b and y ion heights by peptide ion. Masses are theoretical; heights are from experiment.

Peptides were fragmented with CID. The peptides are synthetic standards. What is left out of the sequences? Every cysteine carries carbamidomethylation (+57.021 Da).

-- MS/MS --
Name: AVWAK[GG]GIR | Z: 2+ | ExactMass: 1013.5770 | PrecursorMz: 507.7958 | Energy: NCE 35
#m/z (Th)	height	Annotation
171.113	40	b(2)
175.119	60	y(1)
288.203	40	y(2)
345.224	200	y(3)
357.192	70	b(3)
422.743	1000	y(6)^2
428.229	50	b(4)
472.277	40	y(7)^2
587.362	120	y(4)
658.399	180	y(5)
670.367	100	b(5)
727.389	30	b(6)
840.473	80	b(7)
844.479	170	y(6)

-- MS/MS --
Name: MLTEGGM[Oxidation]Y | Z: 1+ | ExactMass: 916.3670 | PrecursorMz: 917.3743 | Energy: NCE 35
#m/z (Th)	height	Annotation
329.117	70	y(2)
346.180	30	b(3)
386.138	40	y(3)
443.159	190	y(4)
475.222	70	b(4)
532.244	60	b(5)
572.202	230	y(5)
589.265	100	b(6)
673.250	1000	y(6)
736.300	390	b(7)
786.334	60	y(7)

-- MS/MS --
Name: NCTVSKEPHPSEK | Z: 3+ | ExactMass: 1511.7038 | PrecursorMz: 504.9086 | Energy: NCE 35
#m/z (Th)	height	Annotation
147.113	88	y(1)
275.081	400	b(2)
276.155	12	y(2)
345.666	50	b(6)^2
347.680	1000	y(6)^2
376.129	75	b(3)
412.201	150	y(7)^2
458.713	162	b(8)^2
460.240	725	y(4)
475.197	200	b(4)
476.248	188	y(8)^2
519.764	150	y(9)^2
527.243	150	b(9)^2
562.229	25	b(5)
569.299	450	y(10)^2
597.299	88	y(5)
619.285	75	b(11)^2
619.822	413	y(11)^2
683.806	300	b(12)^2
690.324	112	b(6)
694.352	238	y(6)
699.838	188	y(12)^2
819.367	413	b(7)
823.394	25	y(7)
916.419	25	b(8)
1038.521	25	y(9)

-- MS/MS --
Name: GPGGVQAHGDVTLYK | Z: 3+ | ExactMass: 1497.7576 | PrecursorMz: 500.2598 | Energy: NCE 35
#m/z (Th)	height	Annotation
155.081	20	b(2)
368.193	20	b(5)
466.745	20	y(8)^2
566.293	30	y(10)^2
567.289	20	b(7)
615.828	70	y(11)^2
644.338	100	y(12)^2
672.849	1000	y(13)^2
795.425	20	y(7)